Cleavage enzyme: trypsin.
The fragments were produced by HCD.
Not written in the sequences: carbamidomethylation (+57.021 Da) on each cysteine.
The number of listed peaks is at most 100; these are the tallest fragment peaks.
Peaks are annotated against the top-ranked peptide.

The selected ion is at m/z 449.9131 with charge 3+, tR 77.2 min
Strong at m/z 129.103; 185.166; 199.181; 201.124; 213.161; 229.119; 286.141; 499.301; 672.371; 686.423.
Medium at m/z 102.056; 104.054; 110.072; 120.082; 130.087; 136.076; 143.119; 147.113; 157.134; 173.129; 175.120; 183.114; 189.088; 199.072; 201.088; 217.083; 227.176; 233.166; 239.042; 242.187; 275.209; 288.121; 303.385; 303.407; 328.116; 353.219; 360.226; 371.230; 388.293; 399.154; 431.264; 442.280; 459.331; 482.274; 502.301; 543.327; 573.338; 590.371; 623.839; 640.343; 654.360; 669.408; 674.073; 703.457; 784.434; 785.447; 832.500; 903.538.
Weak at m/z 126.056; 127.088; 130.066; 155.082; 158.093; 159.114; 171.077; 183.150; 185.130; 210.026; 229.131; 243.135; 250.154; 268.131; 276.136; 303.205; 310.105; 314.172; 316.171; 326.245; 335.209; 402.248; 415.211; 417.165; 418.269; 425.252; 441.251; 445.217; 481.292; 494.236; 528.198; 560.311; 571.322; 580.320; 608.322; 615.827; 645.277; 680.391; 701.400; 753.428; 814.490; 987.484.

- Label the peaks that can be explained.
  102.056 is Imm-E | 104.054 is Imm-M | 129.103 is y1-H2O | 130.087 is y1-NH3 | 147.113 is y1 | 201.124 is a2 | 229.119 is b2 | 275.209 is y2 | 288.121 is internal SEA | 314.172 is internal AEL | 316.171 is internal LMA | 388.293 is y3 | 417.165 is internal ESEA | 445.217 is internal AELM | 459.331 is y4 | 560.311 is y10^2 | 590.371 is y5 | 615.827 is y11-H2O^2 | 645.277 is b6 | 703.457 is y6 | 814.490 is y7-H2O | 832.500 is y7 | 903.538 is y8

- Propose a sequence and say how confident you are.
  VESEAELMAIKK [almost certain, 99%]
Probable co-eluting peptide: IVLAAAGGVK [z=2] - 213.161 is b2 | 303.205 is y3 | 326.245 is b3 | 360.226 is y4 | 431.264 is y5 | 502.301 is y6 | 573.338 is y7 | 686.423 is y8